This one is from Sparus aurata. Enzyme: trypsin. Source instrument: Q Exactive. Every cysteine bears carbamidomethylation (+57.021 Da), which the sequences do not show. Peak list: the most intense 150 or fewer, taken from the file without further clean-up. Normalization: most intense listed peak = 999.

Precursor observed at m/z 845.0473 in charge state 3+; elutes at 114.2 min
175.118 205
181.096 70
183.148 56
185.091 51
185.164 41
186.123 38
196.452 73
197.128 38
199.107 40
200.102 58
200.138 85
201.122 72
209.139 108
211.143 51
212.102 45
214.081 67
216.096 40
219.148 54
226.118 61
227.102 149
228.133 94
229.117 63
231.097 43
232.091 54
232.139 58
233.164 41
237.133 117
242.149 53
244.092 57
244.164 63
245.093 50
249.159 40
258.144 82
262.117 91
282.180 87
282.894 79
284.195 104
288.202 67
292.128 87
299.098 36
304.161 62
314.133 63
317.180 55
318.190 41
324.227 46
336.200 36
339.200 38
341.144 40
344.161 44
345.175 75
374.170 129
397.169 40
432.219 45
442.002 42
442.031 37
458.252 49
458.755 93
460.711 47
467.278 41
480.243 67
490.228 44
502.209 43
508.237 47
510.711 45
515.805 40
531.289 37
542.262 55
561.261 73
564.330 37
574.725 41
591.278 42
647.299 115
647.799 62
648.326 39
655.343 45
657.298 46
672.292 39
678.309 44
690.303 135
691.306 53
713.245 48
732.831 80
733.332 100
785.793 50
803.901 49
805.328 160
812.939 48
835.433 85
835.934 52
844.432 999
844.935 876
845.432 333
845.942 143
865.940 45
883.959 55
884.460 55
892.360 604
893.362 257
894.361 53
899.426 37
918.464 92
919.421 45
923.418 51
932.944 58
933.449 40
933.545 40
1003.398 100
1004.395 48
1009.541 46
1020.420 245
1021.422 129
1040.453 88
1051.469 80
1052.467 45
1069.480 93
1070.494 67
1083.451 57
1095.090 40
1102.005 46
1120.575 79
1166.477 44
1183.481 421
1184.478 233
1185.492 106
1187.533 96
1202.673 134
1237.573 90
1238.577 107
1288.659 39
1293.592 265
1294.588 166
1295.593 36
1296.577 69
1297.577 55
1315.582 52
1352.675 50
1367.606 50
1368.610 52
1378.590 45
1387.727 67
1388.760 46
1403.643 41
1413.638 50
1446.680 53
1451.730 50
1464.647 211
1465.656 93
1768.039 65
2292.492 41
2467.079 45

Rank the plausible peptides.
SSGLYTSPEFPAIYQSDEEQER [very strong]

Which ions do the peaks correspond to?
175.118 = y(1)+, 304.161 = y(2)+, 432.219 = y(3)+, 561.261 = y(4)+, 690.303 = y(5)+, 805.328 = y(6)+, 892.360 = y(7)+, 1020.420 = y(8)+, 510.711 = y(8)++, 1183.481 = y(9)+, 1296.577 = y(10)+, 1367.606 = y(11)+, 1464.647 = y(12)+, 732.831 = y(12)++, 919.421 = y(15)++, 232.091 = b(3)+, 345.175 = b(4)+, 508.237 = b(5)+, 1069.480 = b(10)+, 1237.573 = b(12)+, 672.292 = y(5)-H2O+, 1003.398 = y(8)-NH3+, 214.081 = b(3)-H2O+, 490.228 = b(5)-H2O+, 591.278 = b(6)-H2O+, 678.309 = b(7)-H2O+, 1051.469 = b(10)-H2O+, 317.180 = a(4)+, 480.243 = a(5)+, 258.144 = internal-SGL, 282.180 = internal-PAI, 314.133 = internal-SPE, 374.170 = internal-PEF, 542.262 = internal-PEFPA, 655.343 = internal-PEFPAI, 691.306 = y(5)+ iso1, 733.332 = y(12)++ iso1, 893.362 = y(7)+ iso1, 894.361 = y(7)+ iso2, 1004.395 = y(8)-NH3+ iso1, 1021.422 = y(8)+ iso1, 1052.467 = b(10)-H2O+ iso1, 1184.478 = y(9)+ iso1, 1238.577 = b(12)+ iso1, 1297.577 = y(10)+ iso1, 1368.610 = y(11)+ iso1, 1465.656 = y(12)+ iso1

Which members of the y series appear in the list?
y1, y2, y3, y4, y5, y6, y7, y8, y9, y10, y11, y12 and y15.

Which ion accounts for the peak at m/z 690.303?
It is y(5)+ at m/z 690.303: the last 5 residues (EEQER), charge 1+.